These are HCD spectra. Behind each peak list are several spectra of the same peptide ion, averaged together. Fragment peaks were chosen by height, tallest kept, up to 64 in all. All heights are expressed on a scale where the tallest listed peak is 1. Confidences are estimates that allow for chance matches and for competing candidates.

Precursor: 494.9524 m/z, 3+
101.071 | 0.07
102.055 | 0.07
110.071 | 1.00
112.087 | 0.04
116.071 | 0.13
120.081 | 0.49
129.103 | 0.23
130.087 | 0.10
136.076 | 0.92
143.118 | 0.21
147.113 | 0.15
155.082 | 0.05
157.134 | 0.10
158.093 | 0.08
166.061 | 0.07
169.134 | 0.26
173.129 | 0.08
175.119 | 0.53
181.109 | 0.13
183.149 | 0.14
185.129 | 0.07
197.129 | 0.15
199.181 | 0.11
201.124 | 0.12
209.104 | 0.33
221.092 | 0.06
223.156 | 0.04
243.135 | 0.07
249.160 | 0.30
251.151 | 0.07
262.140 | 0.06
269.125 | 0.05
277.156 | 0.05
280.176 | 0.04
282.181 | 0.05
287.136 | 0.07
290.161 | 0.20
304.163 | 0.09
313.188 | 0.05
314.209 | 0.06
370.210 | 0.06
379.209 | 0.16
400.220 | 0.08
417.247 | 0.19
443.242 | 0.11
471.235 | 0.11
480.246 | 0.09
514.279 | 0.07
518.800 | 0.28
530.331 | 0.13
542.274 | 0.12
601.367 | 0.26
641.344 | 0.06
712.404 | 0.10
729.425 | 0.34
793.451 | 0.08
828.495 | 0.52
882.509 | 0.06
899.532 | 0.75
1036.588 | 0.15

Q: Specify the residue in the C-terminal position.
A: Arginine [R].

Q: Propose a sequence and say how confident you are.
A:
1. IYGIHAVQALLER: confident, 99%

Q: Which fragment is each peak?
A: 101.071: imm Q | 102.055: imm E | 110.071: imm H | 112.087: imm R-NH3 | 136.076: imm Y | 157.134: internal AL-CO | 158.093: y1-NH3 | 175.119: y1 | 181.109: internal HA-CO | 185.129: internal AL | 209.104: internal HA | 221.092: internal YG | 223.156: internal IH-CO | 243.135: internal LE | 249.160: a2 | 251.151: internal IH | 277.156: b2 | 287.136: y2-NH3 | 304.163: y2 | 313.188: internal QAL | 370.210: internal AVQA | 379.209: internal GIHA | 400.220: y3-NH3 | 417.247: y3 | 471.235: internal YGIH | 518.800: y9(2+) | 530.331: y4 | 601.367: y5 | 712.404: y6-NH3 | 729.425: y6 | 828.495: y7 | 899.532: y8 | 1036.588: y9

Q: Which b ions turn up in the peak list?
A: b2.

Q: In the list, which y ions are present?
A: y1, y2, y3, y4, y5, y6, y7, y8 and y9.

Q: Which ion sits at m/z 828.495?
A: m/z 828.495 is due to y7, that is, the last 7 residues (VQALLER), charge 1+.